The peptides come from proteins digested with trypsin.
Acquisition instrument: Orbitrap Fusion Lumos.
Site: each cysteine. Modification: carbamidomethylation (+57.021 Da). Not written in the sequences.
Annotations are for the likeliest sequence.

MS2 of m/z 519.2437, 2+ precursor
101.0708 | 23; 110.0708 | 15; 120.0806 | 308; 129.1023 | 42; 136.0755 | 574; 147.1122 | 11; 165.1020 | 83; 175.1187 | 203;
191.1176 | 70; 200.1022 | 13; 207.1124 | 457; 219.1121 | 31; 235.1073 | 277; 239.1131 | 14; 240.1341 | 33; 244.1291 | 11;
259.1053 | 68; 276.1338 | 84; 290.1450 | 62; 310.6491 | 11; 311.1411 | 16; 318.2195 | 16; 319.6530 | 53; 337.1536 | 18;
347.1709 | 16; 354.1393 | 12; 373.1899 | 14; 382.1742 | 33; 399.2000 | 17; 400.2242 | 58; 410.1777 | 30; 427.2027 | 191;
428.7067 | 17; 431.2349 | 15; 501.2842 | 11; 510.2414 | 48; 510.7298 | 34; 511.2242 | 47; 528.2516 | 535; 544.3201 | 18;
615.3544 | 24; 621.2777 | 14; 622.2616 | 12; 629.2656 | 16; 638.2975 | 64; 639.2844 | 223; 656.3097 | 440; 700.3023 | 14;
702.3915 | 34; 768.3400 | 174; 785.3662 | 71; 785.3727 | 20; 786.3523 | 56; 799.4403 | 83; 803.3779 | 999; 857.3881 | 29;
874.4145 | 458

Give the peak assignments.
101.07 Q immonium
110.07 H immonium
120.08 F immonium
136.08 Y immonium
175.12 y1
191.12 internal AF-CO
207.11 a2
219.11 internal AF
235.11 b2
239.11 internal TH
276.13 internal FQ
290.15 y2
319.65 y5-H2O++
347.17 internal AFQ
354.14 internal THD
382.17 b3
410.18 y3-NH3
427.20 y3
428.71 y7-H2O++
510.24 y4-H2O
510.73 precursor-NH3++
511.22 y4-NH3
528.25 y4
638.30 y5-H2O
639.28 y5-NH3
656.31 y5
785.37 y6-H2O
786.35 y6-NH3
803.38 y6
857.39 y7-NH3
874.41 y7

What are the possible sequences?
YAFQTHDR 99%